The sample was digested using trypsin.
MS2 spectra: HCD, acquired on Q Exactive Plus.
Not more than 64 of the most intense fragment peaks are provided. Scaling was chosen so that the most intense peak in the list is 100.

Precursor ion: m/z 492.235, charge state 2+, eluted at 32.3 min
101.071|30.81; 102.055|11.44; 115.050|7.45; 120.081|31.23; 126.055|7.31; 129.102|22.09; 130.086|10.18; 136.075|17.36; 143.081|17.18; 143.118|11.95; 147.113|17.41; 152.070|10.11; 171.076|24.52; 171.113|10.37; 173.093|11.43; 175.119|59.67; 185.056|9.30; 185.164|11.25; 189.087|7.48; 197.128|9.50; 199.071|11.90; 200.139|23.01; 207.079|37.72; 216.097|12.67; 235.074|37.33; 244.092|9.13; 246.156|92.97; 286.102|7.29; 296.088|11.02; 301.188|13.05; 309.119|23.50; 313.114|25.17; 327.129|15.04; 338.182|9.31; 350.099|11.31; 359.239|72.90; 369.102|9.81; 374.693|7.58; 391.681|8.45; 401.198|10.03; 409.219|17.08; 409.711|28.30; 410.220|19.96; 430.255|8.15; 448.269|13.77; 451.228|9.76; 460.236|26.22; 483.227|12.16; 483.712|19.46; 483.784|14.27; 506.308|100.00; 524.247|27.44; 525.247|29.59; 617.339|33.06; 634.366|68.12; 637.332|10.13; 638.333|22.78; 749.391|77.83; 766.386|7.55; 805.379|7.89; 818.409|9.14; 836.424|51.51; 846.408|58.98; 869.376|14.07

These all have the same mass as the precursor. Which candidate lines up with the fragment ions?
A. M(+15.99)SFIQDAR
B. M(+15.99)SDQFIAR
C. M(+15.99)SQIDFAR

B, that is, M(+15.99)SDQFIAR. How many b and y ions does each candidate match? 5 for A, 9 for B and 5 for C.

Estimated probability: 99%
Assigned peaks: 101.071 immonium Q | 120.081 immonium F | 171.076 b2-CH4SO | 175.119 y1 | 207.079 a2 | 216.097 internal-DQ-CO | 235.074 b2 | 244.092 internal-DQ | 246.156 y2 | 286.102 b3-CH4SO | 350.099 b3 | 359.239 y3 | 409.711 y7-H2O++ | 460.236 prec-CH4SO++ | 483.227 prec-H2O++ | 506.308 y4 | 617.339 y5-NH3 | 634.366 y5 | 749.391 y6 | 818.409 y7-H2O | 836.424 y7